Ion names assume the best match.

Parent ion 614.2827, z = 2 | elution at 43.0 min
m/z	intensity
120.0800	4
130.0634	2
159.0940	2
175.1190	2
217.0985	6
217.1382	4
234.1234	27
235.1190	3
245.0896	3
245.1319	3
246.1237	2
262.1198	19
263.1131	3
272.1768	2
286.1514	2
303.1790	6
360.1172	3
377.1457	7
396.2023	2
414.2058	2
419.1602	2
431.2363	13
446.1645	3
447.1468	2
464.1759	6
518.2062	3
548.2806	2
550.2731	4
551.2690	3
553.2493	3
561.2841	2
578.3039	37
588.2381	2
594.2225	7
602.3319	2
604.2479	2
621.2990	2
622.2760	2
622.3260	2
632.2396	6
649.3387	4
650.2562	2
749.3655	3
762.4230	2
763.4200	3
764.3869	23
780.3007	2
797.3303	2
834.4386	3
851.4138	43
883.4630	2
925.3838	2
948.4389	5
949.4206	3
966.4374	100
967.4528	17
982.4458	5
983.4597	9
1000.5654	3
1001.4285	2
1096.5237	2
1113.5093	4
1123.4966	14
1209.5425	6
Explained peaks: 175.1190 y1, 303.1790 y2, 431.2363 y3, 578.3039 y4, 764.3869 y5, 851.4138 y6, 966.4374 y7, 1113.5093 y8, 262.1198 b2, 377.1457 b3, 464.1759 b4, 650.2562 b5, 797.3303 b6, 925.3838 b7, 286.1514 y2-NH3, 414.2058 y3-NH3, 561.2841 y4-NH3, 948.4389 y7-H2O, 949.4206 y7-NH3, 245.0896 b2-NH3, 360.1172 b3-NH3, 446.1645 b4-H2O, 447.1468 b4-NH3, 632.2396 b5-H2O, 780.3007 b6-NH3, 234.1234 a2, 120.0800 imm. F, 159.0940 imm. W, 967.4528 y7 M+1
First choice: NFDSWFQQR (high)
Modified residues: none
Molecular formula: C56H74N16O16
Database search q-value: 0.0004
Neutral mass: 1226.551 Da
Order not fixed by the main ion series: none

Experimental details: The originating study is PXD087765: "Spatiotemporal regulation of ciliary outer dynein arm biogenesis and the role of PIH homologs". Origin (species): Trypanosoma brucei. The study examines how PIH proteins, acting as cytoplasmic assembly factors, contribute to outer dynein arm assembly in Trypanosoma brucei. Proximity labelling (BioID) of four PIH proteins was performed, and cytosolic outer dynein arm complexes were pulled down via YFP-tagged intermediate chain IC1 from wild-type and PIH1D1 RNAi-depleted cells (72 h induction) to identify interactors. Recorded for this sample: genotype: PIH1D1 RNAi knockdown. Proteins were proteolysed with trypsin. The experiment used TripleTOF 5600 as its mass spectrometer.